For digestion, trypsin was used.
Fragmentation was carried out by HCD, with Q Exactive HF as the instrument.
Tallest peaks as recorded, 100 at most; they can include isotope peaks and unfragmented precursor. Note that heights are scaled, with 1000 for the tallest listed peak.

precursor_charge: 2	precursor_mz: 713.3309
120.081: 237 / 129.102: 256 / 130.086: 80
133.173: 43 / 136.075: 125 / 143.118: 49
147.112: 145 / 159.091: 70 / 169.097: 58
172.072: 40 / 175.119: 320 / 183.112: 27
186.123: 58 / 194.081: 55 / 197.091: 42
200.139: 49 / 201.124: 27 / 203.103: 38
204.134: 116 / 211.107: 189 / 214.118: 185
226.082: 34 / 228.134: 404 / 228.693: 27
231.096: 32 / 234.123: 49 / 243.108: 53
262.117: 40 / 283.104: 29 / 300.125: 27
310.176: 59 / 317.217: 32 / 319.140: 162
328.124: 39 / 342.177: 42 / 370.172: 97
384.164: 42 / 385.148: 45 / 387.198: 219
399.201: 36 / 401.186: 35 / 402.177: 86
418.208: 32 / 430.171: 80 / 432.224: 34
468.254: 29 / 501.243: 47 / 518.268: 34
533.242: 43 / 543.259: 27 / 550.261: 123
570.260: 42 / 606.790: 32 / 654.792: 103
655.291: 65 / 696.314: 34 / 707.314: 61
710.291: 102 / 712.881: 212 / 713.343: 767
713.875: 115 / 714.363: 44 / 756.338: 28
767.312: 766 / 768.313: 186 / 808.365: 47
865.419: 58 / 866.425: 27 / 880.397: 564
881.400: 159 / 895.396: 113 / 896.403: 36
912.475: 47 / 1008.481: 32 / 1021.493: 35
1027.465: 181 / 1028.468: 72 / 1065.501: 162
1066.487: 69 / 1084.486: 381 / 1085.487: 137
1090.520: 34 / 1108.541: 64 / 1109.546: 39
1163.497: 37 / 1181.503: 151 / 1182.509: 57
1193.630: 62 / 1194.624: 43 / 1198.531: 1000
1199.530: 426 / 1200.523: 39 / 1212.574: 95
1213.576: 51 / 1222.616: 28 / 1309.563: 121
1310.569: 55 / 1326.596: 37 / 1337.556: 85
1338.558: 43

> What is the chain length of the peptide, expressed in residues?
The peptide is 12 residues long.

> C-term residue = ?
That is arginine (R).

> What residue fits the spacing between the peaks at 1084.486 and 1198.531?
The gap is 114.045, which matches asparagine (N), residue mass 114.043.

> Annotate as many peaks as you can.
175.119  y_1
387.198  y_3
550.261  y_4
710.291  y_5
767.312  y_6
384.164  y_6^2+
880.397  y_7
1027.465  y_8
1084.486  y_9
1198.531  y_10
1326.596  y_11
228.134  b_2
342.177  b_3
399.201  b_4
370.172  y_3-NH3
1181.503  y_10-NH3
1309.563  y_11-NH3
654.792  y_11-H2O^2+
211.107  b_2-NH3
200.139  a_2
172.072  NG internal
243.108  QN internal
319.140  NGF internal
432.224  NGFL internal
120.081  Imm-F
136.075  Imm-Y
655.291  y_11-H2O^2+ isotope
768.313  y_6 isotope
881.400  y_7 isotope
1028.468  y_8 isotope
1085.487  y_9 isotope
1182.509  y_10-NH3 isotope
1199.530  y_10 isotope
1200.523  y_10 2nd isotope
1310.569  y_11-NH3 isotope

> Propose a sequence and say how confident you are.
VQNGFLGC[+57.0215]YPDR
Match confidence: 99%

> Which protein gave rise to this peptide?
Fc gamma binding protein (FCGBP, A0A8D1ZJ65), residues 406 to 417.

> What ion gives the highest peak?
m/z 1198.531 is y_10: the last 10 residues (NGFLGCYPDR), charge 1+.

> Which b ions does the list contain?
b2, b3 and b4.